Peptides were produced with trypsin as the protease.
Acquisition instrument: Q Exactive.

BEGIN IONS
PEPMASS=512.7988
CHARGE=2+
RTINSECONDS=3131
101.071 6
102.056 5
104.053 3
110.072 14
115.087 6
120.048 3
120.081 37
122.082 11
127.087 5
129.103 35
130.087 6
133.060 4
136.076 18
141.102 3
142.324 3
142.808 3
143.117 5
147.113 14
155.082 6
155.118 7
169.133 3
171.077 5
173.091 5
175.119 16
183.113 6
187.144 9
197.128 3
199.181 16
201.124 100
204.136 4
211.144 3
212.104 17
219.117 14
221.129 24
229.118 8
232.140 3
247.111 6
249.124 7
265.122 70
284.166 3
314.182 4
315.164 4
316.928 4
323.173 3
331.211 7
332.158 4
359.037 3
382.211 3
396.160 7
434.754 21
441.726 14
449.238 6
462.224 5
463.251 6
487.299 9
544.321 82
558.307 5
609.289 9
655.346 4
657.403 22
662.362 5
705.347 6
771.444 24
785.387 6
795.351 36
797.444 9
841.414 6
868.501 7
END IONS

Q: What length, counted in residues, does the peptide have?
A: The peptide has 11 residues.

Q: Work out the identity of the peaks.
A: 129.10 is a2, 175.12 is y1, 232.14 is y2, 314.18 is y3-NH3, 331.21 is y3, 382.21 is int. GPNL, 434.75 is y9^2, 487.30 is y5, 544.32 is y6, 657.40 is y7, 771.44 is y8, 868.50 is y9

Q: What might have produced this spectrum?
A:
* VGPNLGGVVGR (99%)

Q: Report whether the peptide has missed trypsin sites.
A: Count: 0.

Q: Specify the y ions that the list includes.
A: y1, y2, y3, y5, y6, y7, y8 and y9.